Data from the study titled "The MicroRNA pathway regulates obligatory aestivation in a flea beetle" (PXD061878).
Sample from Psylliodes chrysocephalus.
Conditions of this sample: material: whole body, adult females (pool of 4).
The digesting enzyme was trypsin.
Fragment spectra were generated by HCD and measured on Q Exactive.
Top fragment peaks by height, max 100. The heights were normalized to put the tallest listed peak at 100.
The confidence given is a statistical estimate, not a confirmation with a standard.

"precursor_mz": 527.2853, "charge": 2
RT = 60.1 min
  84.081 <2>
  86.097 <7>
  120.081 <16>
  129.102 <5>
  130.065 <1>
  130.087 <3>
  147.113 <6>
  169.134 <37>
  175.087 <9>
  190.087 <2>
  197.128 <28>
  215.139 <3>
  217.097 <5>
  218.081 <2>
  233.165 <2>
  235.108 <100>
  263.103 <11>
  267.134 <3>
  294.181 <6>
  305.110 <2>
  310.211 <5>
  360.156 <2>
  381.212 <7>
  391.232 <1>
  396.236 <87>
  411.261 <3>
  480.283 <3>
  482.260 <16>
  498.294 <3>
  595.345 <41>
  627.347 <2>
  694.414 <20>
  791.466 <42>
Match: DFPVITSFK
Match confidence: 0.99
Monoisotopic mass: 1052.5542 Da
Mass error: +1.7 ppm
Matched intensity: 94%
Backbone bonds with an ion: 7 of 8
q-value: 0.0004
Source protein: Enolase-phosphatase E1 (PSYICH_LOCUS10819, A0A9P0GIT0)
Protein positions: 225-233
Protein's organism: Psylliodes chrysocephalus
Labelled peaks:
m/z 84.081: Imm-K-NH3
m/z 86.097: Imm-L/I
m/z 120.081: Imm-F
m/z 129.102: y1-H2O+
m/z 130.087: y1-NH3+
m/z 147.113: y1+
m/z 169.134: internal PV-CO
m/z 197.128: internal PV
m/z 215.139: internal IT
m/z 235.108: a2+
m/z 263.103: b2+
m/z 294.181: y2+
m/z 310.211: internal PVI
m/z 360.156: b3+
m/z 381.212: y3+
m/z 396.236: y7++
m/z 411.261: internal PVIT
m/z 482.260: y4+
m/z 498.294: internal PVITS
m/z 595.345: y5+
m/z 694.414: y6+
m/z 791.466: y7+